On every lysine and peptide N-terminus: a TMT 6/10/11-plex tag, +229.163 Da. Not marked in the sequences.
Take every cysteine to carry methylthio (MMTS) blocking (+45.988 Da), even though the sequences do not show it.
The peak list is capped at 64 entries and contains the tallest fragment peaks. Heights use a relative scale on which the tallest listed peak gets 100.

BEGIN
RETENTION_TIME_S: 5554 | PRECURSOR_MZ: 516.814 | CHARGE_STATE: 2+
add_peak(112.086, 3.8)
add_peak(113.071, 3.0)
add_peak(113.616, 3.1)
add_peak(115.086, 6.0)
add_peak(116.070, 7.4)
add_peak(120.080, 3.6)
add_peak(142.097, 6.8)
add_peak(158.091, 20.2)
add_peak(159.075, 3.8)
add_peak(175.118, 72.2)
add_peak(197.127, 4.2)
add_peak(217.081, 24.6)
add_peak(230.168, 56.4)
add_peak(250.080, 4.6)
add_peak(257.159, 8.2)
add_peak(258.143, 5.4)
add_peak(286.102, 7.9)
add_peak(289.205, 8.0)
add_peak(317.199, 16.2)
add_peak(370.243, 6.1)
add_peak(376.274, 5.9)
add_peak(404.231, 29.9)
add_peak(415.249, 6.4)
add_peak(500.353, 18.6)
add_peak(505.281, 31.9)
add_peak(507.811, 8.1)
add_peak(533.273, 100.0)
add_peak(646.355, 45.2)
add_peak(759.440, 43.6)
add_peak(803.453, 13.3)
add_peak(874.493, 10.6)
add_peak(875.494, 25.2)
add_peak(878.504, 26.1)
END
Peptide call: SSELLVR (very high, 99%)
Molecular formula: C42[13C]4H82N11[15N]O14 | Theoretical neutral mass: 1031.6178 Da | Share of listed intensity explained: 77% | Backbone bonds with an ion: 6 of 6 | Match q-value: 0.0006 | Precursor neutral mass: 1031.613 Da | Order not shown by the fragments: none
Annotated peaks: y1 175.118, y4 500.353, b1 317.199, b2 404.231, b3 533.273, b4 646.355, b5 759.440, y1-NH3 158.091, y2-NH3 257.159, y3-NH3 370.243, a1 289.205, a3 505.281, prec-H2O++ 507.811, internal SE 217.081, immonium R-NH3 112.086, cleaved tag 230.168

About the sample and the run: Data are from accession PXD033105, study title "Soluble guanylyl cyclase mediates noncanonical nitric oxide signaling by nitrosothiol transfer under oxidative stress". Species listed for the study: Mus musculus and Rattus norvegicus. The study asks how soluble guanylyl cyclase (GC1) alpha subunit transfers nitrosothiols to other proteins (transnitrosation) under oxidative stress, including to oxidized thioredoxin 1 and RhoA. Cysteine S-nitrosation targets were identified by TMT-labelled quantitative proteomics with biotin-switch enrichment of modified peptides. Proteolysis was carried out with trypsin. Measurements were performed with Q Exactive HF as the instrument.